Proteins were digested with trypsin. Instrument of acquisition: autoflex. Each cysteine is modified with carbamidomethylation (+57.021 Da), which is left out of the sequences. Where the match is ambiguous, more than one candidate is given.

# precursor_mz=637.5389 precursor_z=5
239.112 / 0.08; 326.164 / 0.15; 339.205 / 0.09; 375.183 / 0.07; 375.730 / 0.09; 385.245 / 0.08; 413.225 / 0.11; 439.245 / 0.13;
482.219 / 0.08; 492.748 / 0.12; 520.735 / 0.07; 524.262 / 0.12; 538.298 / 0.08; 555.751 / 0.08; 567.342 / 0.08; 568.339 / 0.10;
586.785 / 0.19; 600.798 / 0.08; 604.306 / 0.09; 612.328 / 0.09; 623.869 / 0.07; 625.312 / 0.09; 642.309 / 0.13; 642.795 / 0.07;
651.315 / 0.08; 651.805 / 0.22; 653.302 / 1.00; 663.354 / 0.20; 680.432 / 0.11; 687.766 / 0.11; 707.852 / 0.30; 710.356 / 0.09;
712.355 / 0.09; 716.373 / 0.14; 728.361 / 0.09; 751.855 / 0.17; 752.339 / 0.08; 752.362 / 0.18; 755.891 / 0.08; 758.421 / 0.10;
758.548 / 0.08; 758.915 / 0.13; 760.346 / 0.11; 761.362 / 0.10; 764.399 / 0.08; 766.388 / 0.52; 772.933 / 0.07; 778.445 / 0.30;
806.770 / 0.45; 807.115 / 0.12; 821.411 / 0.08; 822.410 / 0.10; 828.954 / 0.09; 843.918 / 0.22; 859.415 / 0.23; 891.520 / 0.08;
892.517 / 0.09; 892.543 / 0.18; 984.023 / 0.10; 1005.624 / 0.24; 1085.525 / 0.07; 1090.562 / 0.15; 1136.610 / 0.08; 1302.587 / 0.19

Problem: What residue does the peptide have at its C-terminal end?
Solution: Lysine [K].

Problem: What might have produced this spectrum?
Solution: HLMAAEIPNIKPDILIIESTYGTHIHEK - 99%

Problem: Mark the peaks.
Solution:
TH internal	239.112
b12+++	439.245
y8++	492.748
b5	524.262
y10++	586.785
a6	625.312
y11-H2O++	642.309
y11-NH3++	642.795
y11++	651.315
b6	653.302
y5	663.354
y12++	707.852
y13-NH3++	755.891
y6	764.399
b7	766.388
y21+++	806.770
y7	821.411
b15++	828.954
y9	1085.525
b10	1090.562

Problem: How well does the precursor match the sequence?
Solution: With a calculated m/z of 637.5432, the error comes to -6.8 ppm.

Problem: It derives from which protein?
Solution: Cleavage and polyadenylation specificity factor subunit 3 (CPSF3, Q9UKF6), residues 187 to 214.

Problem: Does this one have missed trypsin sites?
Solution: None present.